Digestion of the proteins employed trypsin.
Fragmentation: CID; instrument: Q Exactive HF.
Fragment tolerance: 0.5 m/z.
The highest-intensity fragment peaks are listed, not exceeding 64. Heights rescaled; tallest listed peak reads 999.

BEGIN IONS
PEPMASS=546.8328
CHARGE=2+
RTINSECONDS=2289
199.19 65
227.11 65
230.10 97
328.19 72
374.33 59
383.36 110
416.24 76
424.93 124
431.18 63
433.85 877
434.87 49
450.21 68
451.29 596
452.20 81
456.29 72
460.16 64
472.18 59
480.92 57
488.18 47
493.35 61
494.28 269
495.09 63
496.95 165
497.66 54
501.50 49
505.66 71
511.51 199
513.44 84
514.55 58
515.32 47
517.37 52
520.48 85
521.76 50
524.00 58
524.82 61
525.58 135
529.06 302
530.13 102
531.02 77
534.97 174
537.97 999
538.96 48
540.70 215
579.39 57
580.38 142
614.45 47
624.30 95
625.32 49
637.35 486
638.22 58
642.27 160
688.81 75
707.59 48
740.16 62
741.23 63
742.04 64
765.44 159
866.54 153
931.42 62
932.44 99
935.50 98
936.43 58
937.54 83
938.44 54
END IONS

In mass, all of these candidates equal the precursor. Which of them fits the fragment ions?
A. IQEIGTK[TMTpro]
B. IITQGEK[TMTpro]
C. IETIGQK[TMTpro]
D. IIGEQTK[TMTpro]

IITQGEK[TMTpro], labeled B. For the b and y ions, the match counts are 2 for A, 12 for B, 4 for C and 5 for D.

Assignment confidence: 95%
Assigned peaks: 199.19 = a2; 227.11 = b2; 328.19 = b3; 383.36 = y4++; 424.93 = y5-H2O++; 433.85 = y5++; 451.29 = y1; 452.20 = y1 isotope; 456.29 = b4; 513.44 = b5; 537.97 = parent-H2O++; 580.38 = y2; 624.30 = b6-H2O; 637.35 = y3; 638.22 = y3 isotope; 642.27 = b6; 765.44 = y4; 866.54 = y5